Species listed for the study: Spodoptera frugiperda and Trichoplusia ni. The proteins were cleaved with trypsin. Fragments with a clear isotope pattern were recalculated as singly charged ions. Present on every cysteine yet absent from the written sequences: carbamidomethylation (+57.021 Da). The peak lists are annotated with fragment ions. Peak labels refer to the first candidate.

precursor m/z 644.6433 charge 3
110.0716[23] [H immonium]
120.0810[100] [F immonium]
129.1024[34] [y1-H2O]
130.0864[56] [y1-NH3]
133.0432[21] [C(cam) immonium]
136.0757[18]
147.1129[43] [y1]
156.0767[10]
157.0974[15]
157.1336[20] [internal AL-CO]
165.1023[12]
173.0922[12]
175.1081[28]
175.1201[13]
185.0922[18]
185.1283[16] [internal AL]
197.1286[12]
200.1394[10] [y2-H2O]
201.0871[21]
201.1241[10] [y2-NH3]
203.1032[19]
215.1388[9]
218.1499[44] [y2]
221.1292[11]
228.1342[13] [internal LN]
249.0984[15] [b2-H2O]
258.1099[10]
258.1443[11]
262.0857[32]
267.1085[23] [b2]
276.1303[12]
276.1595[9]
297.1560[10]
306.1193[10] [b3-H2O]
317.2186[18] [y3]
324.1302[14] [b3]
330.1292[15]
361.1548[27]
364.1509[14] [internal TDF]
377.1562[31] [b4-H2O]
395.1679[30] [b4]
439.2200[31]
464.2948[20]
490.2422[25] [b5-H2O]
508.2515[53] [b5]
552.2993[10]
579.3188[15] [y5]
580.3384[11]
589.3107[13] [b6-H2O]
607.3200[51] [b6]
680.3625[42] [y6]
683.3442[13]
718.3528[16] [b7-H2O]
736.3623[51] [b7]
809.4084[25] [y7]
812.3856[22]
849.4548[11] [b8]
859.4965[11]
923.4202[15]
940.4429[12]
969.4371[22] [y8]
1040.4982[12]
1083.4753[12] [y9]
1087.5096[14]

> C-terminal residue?
Lysine, K.

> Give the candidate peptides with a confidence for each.
  EHGALVELNCETDFVAK [0.99]

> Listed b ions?
b2, b3, b4, b5, b6, b7 and b8.

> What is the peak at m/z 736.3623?
m/z 736.3623 is labelled b7, which refers to the first 7 residues (EHGALVE), charge 1+.